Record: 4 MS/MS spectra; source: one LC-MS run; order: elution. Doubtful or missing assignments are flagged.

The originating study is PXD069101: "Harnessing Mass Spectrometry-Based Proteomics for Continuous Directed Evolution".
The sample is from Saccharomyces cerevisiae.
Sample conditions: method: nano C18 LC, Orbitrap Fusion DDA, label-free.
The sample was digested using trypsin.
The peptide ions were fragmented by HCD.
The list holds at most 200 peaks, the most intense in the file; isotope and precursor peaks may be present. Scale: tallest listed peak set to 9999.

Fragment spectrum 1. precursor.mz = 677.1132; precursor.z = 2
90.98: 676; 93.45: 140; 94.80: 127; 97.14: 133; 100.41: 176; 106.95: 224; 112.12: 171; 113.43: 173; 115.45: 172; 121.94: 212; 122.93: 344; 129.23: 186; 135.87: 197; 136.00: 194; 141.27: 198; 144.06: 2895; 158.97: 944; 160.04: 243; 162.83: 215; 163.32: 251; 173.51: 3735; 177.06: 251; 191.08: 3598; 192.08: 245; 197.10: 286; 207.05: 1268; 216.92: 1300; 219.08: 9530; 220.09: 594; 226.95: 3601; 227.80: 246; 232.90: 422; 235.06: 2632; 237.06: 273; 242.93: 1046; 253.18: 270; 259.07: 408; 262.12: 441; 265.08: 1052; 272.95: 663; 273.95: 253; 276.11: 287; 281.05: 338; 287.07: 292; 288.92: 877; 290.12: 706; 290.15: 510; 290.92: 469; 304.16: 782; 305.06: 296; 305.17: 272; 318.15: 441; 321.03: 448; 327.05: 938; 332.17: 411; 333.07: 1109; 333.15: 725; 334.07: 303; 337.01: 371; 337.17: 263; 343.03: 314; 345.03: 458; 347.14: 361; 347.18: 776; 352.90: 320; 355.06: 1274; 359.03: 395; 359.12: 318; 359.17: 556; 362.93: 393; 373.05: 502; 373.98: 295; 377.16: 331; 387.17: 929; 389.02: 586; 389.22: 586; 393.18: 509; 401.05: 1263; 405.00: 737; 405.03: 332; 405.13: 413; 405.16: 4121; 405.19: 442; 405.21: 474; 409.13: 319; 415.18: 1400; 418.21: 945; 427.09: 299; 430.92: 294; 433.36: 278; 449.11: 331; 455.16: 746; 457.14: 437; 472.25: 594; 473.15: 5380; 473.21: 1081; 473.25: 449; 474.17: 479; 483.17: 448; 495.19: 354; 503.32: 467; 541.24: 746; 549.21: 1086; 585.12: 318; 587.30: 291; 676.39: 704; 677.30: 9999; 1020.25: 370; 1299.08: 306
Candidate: no confident match

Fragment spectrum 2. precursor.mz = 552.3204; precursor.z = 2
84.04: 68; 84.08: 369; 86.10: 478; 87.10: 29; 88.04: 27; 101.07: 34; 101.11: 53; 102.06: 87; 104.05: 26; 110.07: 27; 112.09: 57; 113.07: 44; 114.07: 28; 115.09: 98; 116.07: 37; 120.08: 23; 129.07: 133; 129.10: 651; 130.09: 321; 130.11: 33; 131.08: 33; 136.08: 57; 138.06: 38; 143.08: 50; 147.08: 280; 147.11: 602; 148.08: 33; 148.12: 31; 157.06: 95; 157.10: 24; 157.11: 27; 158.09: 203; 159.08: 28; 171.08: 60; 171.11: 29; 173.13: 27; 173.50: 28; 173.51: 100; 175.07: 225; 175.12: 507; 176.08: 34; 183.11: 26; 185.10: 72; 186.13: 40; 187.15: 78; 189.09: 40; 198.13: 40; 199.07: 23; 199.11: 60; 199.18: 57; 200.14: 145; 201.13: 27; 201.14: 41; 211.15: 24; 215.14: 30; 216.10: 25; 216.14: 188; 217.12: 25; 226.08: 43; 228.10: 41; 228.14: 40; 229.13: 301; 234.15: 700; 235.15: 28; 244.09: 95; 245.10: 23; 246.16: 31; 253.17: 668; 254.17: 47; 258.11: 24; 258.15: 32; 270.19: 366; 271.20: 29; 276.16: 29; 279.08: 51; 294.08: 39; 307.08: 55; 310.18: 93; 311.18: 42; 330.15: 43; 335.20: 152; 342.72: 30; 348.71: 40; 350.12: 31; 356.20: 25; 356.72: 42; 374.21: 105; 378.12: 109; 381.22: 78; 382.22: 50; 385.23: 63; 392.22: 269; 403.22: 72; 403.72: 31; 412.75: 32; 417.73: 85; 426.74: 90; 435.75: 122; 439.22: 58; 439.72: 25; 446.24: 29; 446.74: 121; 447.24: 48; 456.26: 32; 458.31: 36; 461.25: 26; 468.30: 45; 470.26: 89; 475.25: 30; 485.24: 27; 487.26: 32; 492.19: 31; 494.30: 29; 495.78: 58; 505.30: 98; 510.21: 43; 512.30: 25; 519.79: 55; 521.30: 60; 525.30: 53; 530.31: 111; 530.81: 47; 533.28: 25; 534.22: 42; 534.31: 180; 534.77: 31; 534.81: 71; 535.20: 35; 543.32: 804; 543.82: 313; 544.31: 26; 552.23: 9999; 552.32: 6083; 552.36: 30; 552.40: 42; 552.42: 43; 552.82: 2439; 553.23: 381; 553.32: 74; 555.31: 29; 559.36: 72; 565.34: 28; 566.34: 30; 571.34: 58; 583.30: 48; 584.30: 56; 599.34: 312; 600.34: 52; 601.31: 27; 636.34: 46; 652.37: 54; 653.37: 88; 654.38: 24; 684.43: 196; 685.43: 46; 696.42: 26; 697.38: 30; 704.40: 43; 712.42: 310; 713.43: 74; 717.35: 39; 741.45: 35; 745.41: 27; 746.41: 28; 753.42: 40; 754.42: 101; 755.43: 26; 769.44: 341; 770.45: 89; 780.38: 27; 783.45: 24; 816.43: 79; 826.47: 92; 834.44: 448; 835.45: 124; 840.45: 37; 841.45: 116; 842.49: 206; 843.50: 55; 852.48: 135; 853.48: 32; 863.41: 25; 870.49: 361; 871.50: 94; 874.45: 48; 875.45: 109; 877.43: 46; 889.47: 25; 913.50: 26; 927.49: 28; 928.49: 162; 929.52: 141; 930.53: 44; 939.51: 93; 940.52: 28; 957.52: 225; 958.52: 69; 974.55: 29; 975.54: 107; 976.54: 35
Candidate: not identified

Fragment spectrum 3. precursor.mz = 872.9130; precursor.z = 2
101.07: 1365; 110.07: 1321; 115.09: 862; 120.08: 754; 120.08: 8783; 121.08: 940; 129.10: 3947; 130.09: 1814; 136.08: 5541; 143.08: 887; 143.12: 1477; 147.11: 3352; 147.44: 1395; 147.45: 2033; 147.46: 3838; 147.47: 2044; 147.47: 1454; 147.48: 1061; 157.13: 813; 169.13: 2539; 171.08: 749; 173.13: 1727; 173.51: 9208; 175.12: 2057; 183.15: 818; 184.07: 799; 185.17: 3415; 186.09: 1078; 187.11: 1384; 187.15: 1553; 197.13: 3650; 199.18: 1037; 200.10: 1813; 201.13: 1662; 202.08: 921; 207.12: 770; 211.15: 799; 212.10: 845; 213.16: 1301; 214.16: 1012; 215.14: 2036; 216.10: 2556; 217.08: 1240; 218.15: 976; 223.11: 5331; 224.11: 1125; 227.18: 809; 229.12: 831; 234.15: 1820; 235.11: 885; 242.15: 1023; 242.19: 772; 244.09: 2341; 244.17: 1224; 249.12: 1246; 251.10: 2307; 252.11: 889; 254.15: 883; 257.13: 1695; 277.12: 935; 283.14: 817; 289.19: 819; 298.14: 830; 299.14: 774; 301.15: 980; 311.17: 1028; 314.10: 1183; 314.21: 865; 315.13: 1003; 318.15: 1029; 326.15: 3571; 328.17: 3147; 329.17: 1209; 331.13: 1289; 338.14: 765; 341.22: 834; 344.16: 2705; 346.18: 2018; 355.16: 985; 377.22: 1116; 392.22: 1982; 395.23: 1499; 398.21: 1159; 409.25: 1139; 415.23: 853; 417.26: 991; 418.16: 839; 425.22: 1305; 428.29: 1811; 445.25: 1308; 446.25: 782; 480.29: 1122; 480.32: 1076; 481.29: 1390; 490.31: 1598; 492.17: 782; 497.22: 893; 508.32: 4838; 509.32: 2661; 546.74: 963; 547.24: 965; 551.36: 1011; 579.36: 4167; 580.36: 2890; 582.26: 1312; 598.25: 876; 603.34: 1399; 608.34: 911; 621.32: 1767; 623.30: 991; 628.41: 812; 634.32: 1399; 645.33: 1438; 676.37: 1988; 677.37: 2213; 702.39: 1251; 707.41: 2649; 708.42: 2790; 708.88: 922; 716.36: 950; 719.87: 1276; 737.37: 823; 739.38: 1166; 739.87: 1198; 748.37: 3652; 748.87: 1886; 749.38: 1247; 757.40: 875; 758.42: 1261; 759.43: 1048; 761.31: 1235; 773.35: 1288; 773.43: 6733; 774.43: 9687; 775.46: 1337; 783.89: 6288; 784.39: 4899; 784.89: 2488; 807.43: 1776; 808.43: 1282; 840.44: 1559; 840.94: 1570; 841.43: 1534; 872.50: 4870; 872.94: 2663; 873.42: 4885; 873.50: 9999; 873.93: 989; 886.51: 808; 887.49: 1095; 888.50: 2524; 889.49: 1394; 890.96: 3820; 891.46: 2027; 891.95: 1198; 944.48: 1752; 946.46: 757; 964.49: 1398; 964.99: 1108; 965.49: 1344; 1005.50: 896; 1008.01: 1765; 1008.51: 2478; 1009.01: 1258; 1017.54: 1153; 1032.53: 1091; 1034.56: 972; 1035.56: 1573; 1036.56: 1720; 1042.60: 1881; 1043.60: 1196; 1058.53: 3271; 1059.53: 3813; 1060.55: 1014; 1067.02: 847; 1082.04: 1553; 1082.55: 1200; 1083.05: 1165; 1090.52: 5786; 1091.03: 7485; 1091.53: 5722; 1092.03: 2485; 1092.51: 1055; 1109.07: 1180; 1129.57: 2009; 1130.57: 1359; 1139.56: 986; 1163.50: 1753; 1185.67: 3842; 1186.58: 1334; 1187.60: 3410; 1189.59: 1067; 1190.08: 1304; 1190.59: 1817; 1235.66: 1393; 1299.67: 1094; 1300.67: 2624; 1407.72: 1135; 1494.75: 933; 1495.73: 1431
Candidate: no confident match

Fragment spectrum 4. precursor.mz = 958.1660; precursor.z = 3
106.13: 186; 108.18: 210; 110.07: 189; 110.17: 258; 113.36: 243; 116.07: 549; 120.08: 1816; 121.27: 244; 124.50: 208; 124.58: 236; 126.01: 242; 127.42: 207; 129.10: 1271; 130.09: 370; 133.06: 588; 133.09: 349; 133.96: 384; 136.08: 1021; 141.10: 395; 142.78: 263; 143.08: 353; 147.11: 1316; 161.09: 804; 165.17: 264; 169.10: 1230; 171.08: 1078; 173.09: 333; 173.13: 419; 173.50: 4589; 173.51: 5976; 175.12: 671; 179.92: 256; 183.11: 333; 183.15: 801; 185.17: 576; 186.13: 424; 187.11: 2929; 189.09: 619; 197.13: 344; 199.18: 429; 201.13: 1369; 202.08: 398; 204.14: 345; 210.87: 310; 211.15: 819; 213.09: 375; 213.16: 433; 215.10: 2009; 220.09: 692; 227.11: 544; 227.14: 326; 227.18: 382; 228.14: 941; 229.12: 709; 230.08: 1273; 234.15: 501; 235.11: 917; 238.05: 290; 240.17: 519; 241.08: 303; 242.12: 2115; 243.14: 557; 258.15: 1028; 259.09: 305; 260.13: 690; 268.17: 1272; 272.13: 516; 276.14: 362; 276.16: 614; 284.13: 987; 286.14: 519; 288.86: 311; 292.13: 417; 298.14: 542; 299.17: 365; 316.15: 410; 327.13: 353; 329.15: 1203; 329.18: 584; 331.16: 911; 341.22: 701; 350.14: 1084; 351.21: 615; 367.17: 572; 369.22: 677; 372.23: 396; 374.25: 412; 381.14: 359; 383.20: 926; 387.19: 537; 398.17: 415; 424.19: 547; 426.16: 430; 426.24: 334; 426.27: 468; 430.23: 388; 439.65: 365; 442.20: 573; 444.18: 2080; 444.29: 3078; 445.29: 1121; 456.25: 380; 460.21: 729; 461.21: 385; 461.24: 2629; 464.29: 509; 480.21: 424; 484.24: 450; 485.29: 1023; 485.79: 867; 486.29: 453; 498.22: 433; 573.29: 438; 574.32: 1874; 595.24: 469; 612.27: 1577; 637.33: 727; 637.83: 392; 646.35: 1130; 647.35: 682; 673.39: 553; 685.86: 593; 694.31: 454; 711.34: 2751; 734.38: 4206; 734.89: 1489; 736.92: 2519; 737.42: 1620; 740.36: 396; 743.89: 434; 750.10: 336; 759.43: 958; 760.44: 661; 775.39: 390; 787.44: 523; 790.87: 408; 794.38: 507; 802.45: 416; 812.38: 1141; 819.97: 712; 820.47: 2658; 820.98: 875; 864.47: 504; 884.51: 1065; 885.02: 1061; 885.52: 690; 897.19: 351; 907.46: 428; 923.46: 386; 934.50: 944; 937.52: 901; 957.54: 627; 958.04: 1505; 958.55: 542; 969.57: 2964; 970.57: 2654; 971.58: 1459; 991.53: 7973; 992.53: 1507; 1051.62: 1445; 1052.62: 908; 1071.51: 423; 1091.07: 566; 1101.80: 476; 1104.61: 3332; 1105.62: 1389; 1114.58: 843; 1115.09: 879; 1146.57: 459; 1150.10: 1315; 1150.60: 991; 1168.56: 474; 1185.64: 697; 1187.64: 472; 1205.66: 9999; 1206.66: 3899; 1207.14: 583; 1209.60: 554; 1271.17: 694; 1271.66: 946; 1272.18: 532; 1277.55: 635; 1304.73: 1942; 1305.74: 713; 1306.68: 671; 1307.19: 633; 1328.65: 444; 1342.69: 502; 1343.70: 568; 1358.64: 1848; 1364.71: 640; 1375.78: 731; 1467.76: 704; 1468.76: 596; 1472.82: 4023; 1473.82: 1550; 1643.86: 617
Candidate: no peptide assigned